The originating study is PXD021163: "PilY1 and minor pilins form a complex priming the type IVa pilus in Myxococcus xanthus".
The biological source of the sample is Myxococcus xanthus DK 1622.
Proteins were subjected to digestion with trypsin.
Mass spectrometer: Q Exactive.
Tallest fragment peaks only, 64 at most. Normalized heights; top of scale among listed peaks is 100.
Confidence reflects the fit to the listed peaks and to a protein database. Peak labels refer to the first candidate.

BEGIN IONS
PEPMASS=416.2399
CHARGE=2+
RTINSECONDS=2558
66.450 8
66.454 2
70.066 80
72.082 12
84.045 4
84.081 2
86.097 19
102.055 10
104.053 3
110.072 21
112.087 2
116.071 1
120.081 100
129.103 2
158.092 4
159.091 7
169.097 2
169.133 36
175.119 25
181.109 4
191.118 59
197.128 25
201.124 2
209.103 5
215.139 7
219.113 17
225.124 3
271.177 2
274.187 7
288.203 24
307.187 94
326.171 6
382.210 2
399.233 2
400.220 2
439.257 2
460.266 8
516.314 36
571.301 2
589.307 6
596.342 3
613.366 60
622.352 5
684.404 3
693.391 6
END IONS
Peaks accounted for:
70.066  P immonium
72.082  V immonium
84.045  E-H2O immonium
86.097  L/I immonium
102.055  E immonium
112.087  R-NH3 immonium
120.081  F immonium
158.092  y1-NH3
169.097  int(AP)
169.133  int(PV-CO)
175.119  y1
191.118  a2
197.128  int(PV)
219.113  b2
271.177  y2-NH3
288.203  y2
307.187  y5^2
326.171  int(PVE)
399.233  y3-H2O
400.220  y3-NH3
439.257  int(PVEL)
516.314  y4
596.342  y5-NH3
613.366  y5
684.404  y6
Candidate sequences:
1. FAPVELR [0.99]
Elemental formula: C39H62N10O10
Theoretical neutral mass: 830.4650 Da
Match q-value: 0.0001
From protein: Conserved domain protein (MXAN_6050, Q1CZI8)
Taxon: Myxococcus xanthus
Order not fixed by the main ion series: V4-E5